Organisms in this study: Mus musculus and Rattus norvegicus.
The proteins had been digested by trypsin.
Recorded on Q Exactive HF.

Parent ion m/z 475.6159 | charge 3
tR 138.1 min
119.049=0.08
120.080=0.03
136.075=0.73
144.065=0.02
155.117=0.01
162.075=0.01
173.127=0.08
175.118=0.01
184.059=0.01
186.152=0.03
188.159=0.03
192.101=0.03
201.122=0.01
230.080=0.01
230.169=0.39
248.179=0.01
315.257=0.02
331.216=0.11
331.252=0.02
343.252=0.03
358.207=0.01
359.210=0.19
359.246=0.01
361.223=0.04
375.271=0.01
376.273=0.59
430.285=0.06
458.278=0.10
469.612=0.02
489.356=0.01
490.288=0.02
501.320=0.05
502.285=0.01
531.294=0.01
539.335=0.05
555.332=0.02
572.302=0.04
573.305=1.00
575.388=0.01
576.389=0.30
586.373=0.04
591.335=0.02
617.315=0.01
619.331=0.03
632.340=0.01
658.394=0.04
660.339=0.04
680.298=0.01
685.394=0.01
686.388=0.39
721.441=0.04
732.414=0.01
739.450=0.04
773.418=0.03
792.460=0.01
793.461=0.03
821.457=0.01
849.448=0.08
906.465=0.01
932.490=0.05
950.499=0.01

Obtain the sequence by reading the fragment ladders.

Precursor record: m/z 475.6159 | charge 3+ | neutral mass 1423.826 Da.

y series | from C-terminus | start H2O + H+ (19.018):
y1 376.273: +357.255 = K(+229.16)
y3 576.389: +200.116 = maybe L/I + S, or T + V; order not shown
y4 739.450: +163.061 = Y
Delta (MH+ - last y): 685.38 = an unassigned stretch

Starting from a proton (1.007), the b series reads from the N-terminus:
b1 359.210: +358.203 = E with the terminal +229.16
b2 458.278: +99.068 = V
b3 573.305: +115.027 = D
b4 686.388: +113.083 = L/I
b5 849.448: +163.060 = Y
b6 950.499: +101.051 = T
End of the b ladder to MH+ - H2O: 456.32 = maybe K(+229.16) + V; order not shown

The complement of y 376.273 lies 99.07 from b 950.499: V

The peptide that matches is [+229.1629]-EVDIYTVK[+229.1629], with a calculated mass of 1423.833 Da. Caveat: nothing in these steps tells L from I.

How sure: 99%
Peaks accounted for: imm. Y = 136.08, int(TV-CO) = 173.13, int(TV) = 201.12, tag ion = 230.17, a1 = 331.22, b1 = 359.21, y1-NH3 = 359.25, y4-H2O++ = 361.22, y1 = 376.27, a2 = 430.29, b2 = 458.28, prec-H2O+++ = 469.61, b3 = 573.31, y3 = 576.39, a4 = 658.39, b4 = 686.39, y4-H2O = 721.44, y4 = 739.45, a5 = 821.46, b5 = 849.45, b6-H2O = 932.49, b6 = 950.50